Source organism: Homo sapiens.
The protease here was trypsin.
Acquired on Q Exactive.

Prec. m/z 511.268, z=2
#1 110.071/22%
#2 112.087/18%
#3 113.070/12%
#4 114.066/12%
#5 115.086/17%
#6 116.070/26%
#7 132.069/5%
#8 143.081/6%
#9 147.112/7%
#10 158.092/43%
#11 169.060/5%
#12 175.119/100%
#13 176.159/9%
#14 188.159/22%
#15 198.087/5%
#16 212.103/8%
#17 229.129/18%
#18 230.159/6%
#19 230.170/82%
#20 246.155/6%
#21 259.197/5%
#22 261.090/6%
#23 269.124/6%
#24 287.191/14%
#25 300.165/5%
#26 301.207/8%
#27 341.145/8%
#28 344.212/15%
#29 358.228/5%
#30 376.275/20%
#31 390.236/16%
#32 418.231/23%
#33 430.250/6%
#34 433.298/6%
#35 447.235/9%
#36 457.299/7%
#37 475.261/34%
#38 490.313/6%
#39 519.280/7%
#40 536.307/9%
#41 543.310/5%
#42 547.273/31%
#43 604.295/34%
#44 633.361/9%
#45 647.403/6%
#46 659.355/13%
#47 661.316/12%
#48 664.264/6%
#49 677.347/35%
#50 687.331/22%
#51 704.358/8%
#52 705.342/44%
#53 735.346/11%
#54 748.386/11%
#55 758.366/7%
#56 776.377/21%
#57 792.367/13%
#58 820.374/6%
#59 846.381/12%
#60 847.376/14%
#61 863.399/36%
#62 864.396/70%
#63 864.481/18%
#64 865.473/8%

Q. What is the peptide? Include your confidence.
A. (+229.16)-GMEGTAAR (high, 99%)

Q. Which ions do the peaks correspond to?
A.
- 175.119: y(1)
- 246.155: y(2)
- 475.261: y(5)
- 735.346: y(7)
- 287.191: b(1)
- 418.231: b(2)
- 547.273: b(3)
- 604.295: b(4)
- 705.342: b(5)
- 776.377: b(6)
- 158.092: y(1)-NH3
- 229.129: y(2)-NH3
- 300.165: y(3)-NH3
- 687.331: b(5)-H2O
- 758.366: b(6)-H2O
- 259.197: a(1)
- 390.236: a(2)
- 519.280: a(3)
- 677.347: a(5)
- 748.386: a(6)
- 115.086: int(AA-CO)
- 143.081: int(AA)
- 261.090: int(ME)
- 112.087: R-NH3 immonium
- 230.170: tag ion